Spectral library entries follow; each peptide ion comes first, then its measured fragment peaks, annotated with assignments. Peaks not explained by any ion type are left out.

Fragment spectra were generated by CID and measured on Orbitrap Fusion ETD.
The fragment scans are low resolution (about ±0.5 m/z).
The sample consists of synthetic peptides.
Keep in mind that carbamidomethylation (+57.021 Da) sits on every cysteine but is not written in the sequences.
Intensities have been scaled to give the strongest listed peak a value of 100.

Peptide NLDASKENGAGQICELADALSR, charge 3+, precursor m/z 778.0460
262.13|16 [y2]
446.37|19 [y4]
561.32|22 [y5]
593.15|39 [b12++]
632.25|51 [y6]
649.95|39 [b13++]
667.00|37 [y12++]
730.84|24 [y14++]
745.61|43 [y7]
851.35|28 [b16++]
1000.32|19 [b10]
1034.46|67 [y9]
1035.75|57 [b20++]
1053.18|100 [y20++]
1147.57|23 [y10]
Match confidence: 0.99

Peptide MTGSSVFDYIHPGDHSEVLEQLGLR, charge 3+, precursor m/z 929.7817
545.28|8 [b6-H2O]
586.37|7 [y5]
641.08|8 [y11++]
715.29|5 [y6]
775.59|56 [y14++ or y20+++]
807.37|5 [b8-H2O]
825.43|7 [b8]
828.52|9 [y7]
829.57|5 [y7 13C]
844.26|40 [y15++]
852.85|40 [y23+++]
866.54|7 [b16++]
886.50|23 [y24+++]
900.72|15 [y16++]
980.68|8 [b18++]
981.85|17 [y17++]
1039.82|32 [y18++]
1113.40|100 [y19++]
1162.92|28 [y20++]
1206.46|30 [y21++]
1238.52|14 [b11]
1239.53|11 [b11 13C]
1249.87|9 [y22++]
1278.48|42 [y23++]
1280.65|10 [y11]
1281.70|6 [y11 13C]
1549.79|7 [y14]
1550.75|6 [y14 13C]
Match confidence: 0.99

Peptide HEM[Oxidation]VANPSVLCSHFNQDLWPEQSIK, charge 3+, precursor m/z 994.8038
698.32|18 [b6]
699.31|8 [b6 13C]
701.39|79 [y6]
702.38|25 [y6 13C]
739.94|11 [b13++]
813.48|14 [b14++]
821.55|9 [y13++]
870.61|10 [b15++]
887.41|24 [y7]
888.56|15 [y7 13C]
934.64|14 [b16++]
945.05|9 [y15++]
1000.50|12 [y8]
1039.74|8 [b18-H2O++]
1048.65|27 [b18++]
1094.53|8 [b10 or y18++]
1115.57|11 [y9]
1141.73|100 [b19++]
1200.27|20 [y20++]
1235.76|24 [y21++]
1357.67|14 [y11]
1358.87|42 [y23++]
1418.83|8 [b24++]
1423.66|12 [y24++]
1504.71|9 [y12]
1505.70|8 [y12 13C]
Match confidence: 0.99

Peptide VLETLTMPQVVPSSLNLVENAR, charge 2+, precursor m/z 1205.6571
489.35|7 [y4]
588.40|4 [y5]
639.40|12 [b6-H2O]
770.47|30 [b7-H2O]
788.36|11 [b7]
789.54|4 [b7 13C]
815.50|7 [y7]
928.67|5 [y8]
1094.55|11 [b10-H2O]
1102.48|5 [y10]
1112.64|11 [b10]
1113.60|7 [b10 13C]
1181.59|11 [y11-H2O]
1182.62|26 [y11-NH3]
1183.70|13 [y11-NH3 13C]
1193.70|4 [b11-H2O]
1199.65|43 [y11]
1200.73|7 [y11 13C]
1298.70|35 [y12]
1299.65|24 [y12 13C]
1397.91|7 [y13]
1622.88|100 [y15]
1623.86|97 [y15 13C]
1753.94|9 [y16]
1754.94|8 [y16 13C]
Match confidence: 0.99

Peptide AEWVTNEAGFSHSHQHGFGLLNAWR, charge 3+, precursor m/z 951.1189
528.22|19 [y4-H2O]
761.72|10 [y13++]
789.59|12 [y21+++]
829.39|11 [y7]
830.57|18 [y14++]
874.12|26 [y15++]
884.55|78 [y23+++]
901.32|8 [b8]
909.92|18 [b16++]
976.12|48 [y17++]
1011.48|40 [y18++]
1033.53|19 [y9]
1076.16|27 [y19++]
1133.24|50 [y20++]
1153.64|9 [b21++ or y10-NH3]
1183.70|100 [y21++]
1233.30|36 [y22++]
1325.98|9 [y23++]
Match confidence: 0.99